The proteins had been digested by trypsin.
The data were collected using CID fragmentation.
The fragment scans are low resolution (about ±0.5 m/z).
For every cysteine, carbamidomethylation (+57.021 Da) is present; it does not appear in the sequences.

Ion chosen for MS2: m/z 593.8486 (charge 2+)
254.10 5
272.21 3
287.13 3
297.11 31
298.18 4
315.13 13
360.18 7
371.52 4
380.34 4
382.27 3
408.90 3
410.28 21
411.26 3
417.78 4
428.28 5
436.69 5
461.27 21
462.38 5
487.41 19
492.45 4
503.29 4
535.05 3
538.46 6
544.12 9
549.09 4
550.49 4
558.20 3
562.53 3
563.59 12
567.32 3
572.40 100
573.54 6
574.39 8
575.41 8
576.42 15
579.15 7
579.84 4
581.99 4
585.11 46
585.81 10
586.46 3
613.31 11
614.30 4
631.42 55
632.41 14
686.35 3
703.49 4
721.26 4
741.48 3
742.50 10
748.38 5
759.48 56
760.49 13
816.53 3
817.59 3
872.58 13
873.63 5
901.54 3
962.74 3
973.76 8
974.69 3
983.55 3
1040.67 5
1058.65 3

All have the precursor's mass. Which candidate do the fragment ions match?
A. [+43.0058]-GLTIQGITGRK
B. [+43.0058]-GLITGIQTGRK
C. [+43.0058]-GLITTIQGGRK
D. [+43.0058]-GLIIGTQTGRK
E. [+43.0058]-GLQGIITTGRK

Pick A, [+43.0058]-GLTIQGITGRK. How many b and y ions does each candidate match? 15 for A, 9 for B, 8 for C, 6 for D and 7 for E.

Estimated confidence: probable, 85%
Annotated peaks:
ion	m/z
a_3	287.13
b_3-H2O	297.11
b_3	315.13
y_3	360.18
b_4-H2O	410.28
b_4	428.28
y_4	461.27
y_4 isotope	462.38
y_9 2+	487.41
y_10 2+	544.12
y_5	574.39
p-H2O 2+	585.11
p-NH3 2+	585.81
b_6	613.31
y_6	631.42
y_6 isotope	632.41
y_7-H2O	741.48
y_7-NH3	742.50
y_7	759.48
y_7 isotope	760.49
y_8	872.58
y_8 isotope	873.63
b_10	1040.67